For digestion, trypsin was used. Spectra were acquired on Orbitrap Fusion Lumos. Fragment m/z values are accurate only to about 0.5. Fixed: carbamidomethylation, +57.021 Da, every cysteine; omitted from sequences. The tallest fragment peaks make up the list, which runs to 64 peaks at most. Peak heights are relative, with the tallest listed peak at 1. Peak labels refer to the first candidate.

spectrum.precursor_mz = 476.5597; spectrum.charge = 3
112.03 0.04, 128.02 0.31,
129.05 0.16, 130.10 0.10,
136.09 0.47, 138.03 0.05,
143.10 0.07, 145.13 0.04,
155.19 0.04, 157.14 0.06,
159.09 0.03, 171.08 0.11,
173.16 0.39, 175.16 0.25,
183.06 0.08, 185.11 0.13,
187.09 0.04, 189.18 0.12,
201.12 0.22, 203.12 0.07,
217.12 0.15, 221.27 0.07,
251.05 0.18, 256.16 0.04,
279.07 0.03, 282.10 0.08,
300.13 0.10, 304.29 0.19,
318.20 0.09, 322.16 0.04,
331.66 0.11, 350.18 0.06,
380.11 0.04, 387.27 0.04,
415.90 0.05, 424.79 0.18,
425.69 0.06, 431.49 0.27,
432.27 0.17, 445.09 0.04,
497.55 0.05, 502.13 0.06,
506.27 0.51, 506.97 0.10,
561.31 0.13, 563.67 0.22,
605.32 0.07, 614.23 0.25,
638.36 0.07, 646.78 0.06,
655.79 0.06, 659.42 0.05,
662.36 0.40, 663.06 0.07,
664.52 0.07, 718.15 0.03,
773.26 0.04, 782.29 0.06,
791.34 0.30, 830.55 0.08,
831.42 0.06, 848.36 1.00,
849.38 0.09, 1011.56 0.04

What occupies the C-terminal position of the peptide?
Arginine (R)

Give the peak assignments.
175.16  y1 +R
304.29  y2 +E
432.27  y3 +K
217.12  y3++
561.31  y4 +E
662.36  y5 +T
331.66  y5++
791.34  y6 +E
848.36  y7 +G
424.79  y7++
1011.56  y8 +Y
506.27  y8++
563.67  y9++ +D
614.23  y10++ +T
201.12  b2 +VT
157.14  y1-H2O
605.32  y10-H2O++
183.06  b2-H2O
173.16  a2
136.09  immonium Y

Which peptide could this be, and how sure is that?
VTTDYGETEKER
Conf.: 0.99
Other candidates: none

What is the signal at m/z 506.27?
The annotation at m/z 506.27 is y8++, which stands for the last 8 residues (YGETEKER), charge 2+.